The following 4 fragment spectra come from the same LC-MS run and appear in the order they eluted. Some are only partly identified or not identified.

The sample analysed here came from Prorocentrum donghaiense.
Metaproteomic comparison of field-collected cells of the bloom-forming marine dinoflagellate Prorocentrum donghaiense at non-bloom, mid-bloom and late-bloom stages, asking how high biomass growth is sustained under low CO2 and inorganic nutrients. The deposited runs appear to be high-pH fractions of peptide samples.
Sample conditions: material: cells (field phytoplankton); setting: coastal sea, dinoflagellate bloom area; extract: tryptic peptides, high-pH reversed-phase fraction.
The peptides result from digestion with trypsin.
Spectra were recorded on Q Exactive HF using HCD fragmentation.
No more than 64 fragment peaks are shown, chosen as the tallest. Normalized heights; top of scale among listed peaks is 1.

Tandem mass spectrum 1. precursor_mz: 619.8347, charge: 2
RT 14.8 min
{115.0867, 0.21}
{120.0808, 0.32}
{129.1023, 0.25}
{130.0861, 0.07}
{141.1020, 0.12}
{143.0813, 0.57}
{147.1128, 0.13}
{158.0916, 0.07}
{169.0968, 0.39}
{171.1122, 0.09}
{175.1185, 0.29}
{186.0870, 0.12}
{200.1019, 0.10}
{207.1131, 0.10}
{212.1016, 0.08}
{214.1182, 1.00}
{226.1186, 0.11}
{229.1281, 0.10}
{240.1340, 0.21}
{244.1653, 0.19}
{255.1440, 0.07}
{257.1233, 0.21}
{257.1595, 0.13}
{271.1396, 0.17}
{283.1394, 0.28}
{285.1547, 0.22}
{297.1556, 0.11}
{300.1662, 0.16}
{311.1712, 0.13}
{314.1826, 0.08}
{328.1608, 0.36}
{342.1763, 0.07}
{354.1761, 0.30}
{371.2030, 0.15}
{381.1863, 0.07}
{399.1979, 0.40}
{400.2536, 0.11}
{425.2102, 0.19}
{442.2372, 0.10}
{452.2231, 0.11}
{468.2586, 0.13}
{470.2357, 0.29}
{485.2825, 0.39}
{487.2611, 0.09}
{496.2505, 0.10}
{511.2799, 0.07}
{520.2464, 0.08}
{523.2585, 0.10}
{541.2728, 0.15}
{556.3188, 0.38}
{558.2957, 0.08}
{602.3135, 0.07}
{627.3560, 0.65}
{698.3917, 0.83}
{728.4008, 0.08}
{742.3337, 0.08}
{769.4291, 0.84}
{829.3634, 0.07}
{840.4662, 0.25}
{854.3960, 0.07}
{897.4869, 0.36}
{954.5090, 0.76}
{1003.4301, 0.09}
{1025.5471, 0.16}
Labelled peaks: int AAA = 214.1182 | y9 = 769.4291 | y8 = 698.3917 | y7 = 627.3560 | int AA = 143.0813 | b5 = 399.1979 | int AP = 169.0968 | y5 = 485.2825 | y6 = 556.3188 | b4 = 328.1608 | y1 = 175.1185 | b6 = 470.2357 | y10 = 840.4662 | int AAAA = 285.1547 | int AAP = 240.1340 | b3 = 257.1233 | int AA-CO = 115.0867 | int AGAA = 271.1396 | a4 = 300.1662 | a5 = 371.2030 | b7 = 541.2728 | y5-NH3 = 468.2586 | int AAAP = 311.1712 | int AP-CO = 141.1020 | b6-H2O = 452.2231 | a3 = 229.1281 | a6 = 442.2372 | b7-H2O = 523.2585 | b2 = 200.1019 | y7^2+ = 314.1826 | y1-NH3 = 158.0916 | y2-NH3 = 255.1440 | b5-H2O = 381.1863
Putative IDs:
  QAGAAAAAAAAAAPR, high
Elemental formula: C51H87N19O17
Monoisotopic mass: 1237.6527 Da
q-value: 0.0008
Protein match: Uncharacterized protein (PCOR1329_LOCUS36235, A0ABN9T748)

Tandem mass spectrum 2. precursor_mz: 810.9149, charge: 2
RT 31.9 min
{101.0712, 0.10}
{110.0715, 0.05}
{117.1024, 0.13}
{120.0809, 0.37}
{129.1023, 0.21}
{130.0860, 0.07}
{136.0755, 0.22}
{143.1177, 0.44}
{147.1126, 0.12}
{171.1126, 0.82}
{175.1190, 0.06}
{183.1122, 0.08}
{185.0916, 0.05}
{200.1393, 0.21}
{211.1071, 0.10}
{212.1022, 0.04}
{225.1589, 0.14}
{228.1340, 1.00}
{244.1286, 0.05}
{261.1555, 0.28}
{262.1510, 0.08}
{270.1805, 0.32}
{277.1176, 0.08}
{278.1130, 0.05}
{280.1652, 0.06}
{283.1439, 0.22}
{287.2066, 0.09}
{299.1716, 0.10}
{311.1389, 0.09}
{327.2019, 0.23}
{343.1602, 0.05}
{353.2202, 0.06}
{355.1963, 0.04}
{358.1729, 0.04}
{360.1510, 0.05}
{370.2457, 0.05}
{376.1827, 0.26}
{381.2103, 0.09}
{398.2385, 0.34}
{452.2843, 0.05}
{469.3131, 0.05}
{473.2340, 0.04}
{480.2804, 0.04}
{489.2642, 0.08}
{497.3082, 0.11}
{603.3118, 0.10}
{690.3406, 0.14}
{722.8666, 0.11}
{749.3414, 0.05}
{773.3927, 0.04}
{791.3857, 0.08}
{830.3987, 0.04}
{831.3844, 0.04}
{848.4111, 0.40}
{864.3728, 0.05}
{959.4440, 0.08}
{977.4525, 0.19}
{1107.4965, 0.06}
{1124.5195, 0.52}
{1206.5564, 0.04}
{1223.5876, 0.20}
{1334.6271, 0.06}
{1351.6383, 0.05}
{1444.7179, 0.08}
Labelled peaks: int VQ = 228.1340 | b2 = 171.1126 | y10 = 1124.5195 | a2 = 143.1177 | y8 = 848.4111 | F immonium = 120.0809 | b4 = 398.2385 | b3 = 270.1805 | y2 = 261.1555 | y3 = 376.1827 | int VVQ = 327.2019 | y1-H2O = 129.1023 | int VQ-CO = 200.1393 | y11 = 1223.5876 | y9 = 977.4525 | y6 = 690.3406 | y1 = 147.1126 | b5 = 497.3082 | Q immonium = 101.0712 | y5 = 603.3118 | b4-NH3 = 381.2103 | y4 = 489.2642 | y9-H2O = 959.4440 | int FE = 277.1176 | y7 = 791.3857 | y1-NH3 = 130.0860 | y10-NH3 = 1107.4965 | y12-NH3 = 1334.6271 | y2-NH3 = 244.1286 | a4 = 370.2457 | a5 = 469.3131 | y12 = 1351.6383 | int GTSN = 360.1510 | int NID = 343.1602 | y3-H2O = 358.1729 | y8-NH3 = 831.3844 | b5-NH3 = 480.2804 | y11-NH3 = 1206.5564 | y8-H2O = 830.3987
Putative IDs:
  AVVQVFEGTSNIDNK, high
Elemental formula: C70H113N19O25
Monoisotopic mass: 1619.8155 Da
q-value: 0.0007

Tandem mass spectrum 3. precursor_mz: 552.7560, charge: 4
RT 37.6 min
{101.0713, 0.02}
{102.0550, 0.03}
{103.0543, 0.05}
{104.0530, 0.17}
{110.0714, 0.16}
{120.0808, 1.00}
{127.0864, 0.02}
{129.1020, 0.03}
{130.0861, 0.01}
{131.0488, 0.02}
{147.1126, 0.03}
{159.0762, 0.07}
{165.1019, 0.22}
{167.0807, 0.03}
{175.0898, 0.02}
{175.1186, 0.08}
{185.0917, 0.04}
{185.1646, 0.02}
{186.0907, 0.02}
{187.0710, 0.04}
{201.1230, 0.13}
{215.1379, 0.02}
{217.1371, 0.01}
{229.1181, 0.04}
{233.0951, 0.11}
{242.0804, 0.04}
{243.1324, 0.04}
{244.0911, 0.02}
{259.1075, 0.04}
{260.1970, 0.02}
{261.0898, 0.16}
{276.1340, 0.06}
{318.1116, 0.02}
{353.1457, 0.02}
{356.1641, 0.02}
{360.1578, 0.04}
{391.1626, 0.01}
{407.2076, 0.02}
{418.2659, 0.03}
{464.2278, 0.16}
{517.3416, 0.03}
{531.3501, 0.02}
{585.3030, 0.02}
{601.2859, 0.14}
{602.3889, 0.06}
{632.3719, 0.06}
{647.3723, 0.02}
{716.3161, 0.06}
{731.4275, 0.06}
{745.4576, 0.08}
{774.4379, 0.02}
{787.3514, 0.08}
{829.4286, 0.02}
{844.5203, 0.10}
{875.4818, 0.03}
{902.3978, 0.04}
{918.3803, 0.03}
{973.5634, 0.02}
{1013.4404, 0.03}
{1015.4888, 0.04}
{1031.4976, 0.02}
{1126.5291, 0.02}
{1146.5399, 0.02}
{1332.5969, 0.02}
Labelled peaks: F immonium = 120.0808 | M immonium = 104.0530 | H immonium = 110.0714 | y4 = 464.2278 | y5 = 601.2859 | int MT = 233.0951 | y1 = 175.1186 | y7 = 787.3514 | int DA-CO = 159.0762 | b2 = 276.1340 | y6 = 716.3161 | b2-NH3 = 259.1075 | int DA = 187.0710 | int QD = 244.0911 | int DAM = 318.1116 | Q immonium = 101.0713 | y3 = 407.2076 | b3 = 391.1626
Putative IDs:
  FQDAMADRLQLMADHGMTR selected as M+1, low
  FPDAM(ox)ADRLQLM(ox)ADHGMTR, very low
The evidence is split between these peptides.

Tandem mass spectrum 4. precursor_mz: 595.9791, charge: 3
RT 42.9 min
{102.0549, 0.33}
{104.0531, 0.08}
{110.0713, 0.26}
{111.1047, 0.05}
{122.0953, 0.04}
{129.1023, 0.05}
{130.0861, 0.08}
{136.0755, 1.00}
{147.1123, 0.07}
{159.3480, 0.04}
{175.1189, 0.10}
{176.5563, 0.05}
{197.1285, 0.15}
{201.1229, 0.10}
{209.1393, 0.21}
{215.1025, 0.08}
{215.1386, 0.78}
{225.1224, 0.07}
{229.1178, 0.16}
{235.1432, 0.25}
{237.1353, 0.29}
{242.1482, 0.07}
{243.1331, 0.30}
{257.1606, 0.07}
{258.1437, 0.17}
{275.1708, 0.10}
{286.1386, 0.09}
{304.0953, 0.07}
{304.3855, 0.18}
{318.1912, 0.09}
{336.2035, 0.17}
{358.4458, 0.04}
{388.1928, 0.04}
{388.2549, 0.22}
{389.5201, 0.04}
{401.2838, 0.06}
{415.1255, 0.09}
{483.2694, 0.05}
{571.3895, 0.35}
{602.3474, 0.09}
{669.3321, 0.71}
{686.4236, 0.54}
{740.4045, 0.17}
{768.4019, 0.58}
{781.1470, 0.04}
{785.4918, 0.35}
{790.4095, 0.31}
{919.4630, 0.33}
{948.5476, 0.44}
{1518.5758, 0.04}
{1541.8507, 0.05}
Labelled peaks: b6 = 669.3321 | b7 = 768.4019 | E immonium = 102.0549 | y7 = 790.4095 | b2 = 237.1353 | H immonium = 110.0713 | y3 = 388.2549 | a2 = 209.1393 | y2-NH3 = 258.1437 | b3 = 336.2035 | a7 = 740.4045 | y2 = 275.1708 | b3-H2O = 318.1912 | y5 = 602.3474 | int GEV = 286.1386 | y1-NH3 = 130.0861 | M immonium = 104.0531 | int GMD = 304.0953 | y2-H2O = 257.1606 | y1 = 147.1123 | b4 = 483.2694 | y1-H2O = 129.1023
Putative IDs:
  HVVFGEVVEGMDVLQK, high
Elemental formula: C80H128N20O24S
Monoisotopic mass: 1784.9131 Da
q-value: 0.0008